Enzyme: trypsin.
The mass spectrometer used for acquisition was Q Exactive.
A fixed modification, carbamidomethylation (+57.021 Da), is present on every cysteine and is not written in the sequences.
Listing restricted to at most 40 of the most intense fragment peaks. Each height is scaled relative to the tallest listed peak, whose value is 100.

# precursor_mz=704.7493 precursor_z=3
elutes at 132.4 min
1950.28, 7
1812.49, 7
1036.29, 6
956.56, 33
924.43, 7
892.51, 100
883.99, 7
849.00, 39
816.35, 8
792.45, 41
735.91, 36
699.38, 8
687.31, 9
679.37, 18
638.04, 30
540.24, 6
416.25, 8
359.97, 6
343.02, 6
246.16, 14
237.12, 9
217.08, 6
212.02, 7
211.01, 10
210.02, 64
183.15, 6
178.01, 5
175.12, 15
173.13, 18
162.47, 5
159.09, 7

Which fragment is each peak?
175.12 is y1 | 246.16 is y2 | 699.38 is y6 | 679.37 is y11²⁺ | 735.91 is y12²⁺ | 792.45 is y13²⁺ | 849.00 is y14²⁺ | 892.51 is y15²⁺ | 956.56 is y16²⁺ | 638.04 is y16³⁺ | 416.25 is b4 | 173.13 is a2

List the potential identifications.
SLKSLLLQFVQRPQVEAR (99%)